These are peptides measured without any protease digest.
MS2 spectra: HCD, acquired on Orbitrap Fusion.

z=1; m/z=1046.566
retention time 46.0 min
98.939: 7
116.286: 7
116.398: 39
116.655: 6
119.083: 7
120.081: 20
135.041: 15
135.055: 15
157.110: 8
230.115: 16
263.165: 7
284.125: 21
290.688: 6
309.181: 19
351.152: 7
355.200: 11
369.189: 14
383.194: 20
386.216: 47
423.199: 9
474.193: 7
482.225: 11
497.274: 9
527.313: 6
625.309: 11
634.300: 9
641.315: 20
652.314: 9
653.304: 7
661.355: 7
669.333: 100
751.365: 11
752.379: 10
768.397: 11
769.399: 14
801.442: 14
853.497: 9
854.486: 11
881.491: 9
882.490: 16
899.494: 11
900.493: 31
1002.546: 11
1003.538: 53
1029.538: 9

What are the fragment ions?
imm(F) at 120.08, b2 at 230.12, int. PAD at 284.13, int. PADV at 383.19, b3 at 386.22, b6-NH3 at 652.31, y6 at 661.36, b6 at 669.33, b7-NH3 at 751.37, b7 at 768.40, a8 at 853.50, b8 at 881.49, precursor-NH3 at 1029.54

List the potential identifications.
TQRPADVIF, probability 98%

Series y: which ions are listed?
y6.

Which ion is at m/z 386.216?
That peak, m/z 386.216, is b3: the first 3 residues (TQR), charge 1+.

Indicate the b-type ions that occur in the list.
b2, b3, b6, b7 and b8.

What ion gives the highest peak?
Peak at m/z 669.333, assigned b6: the first 6 residues (TQRPAD), charge 1+.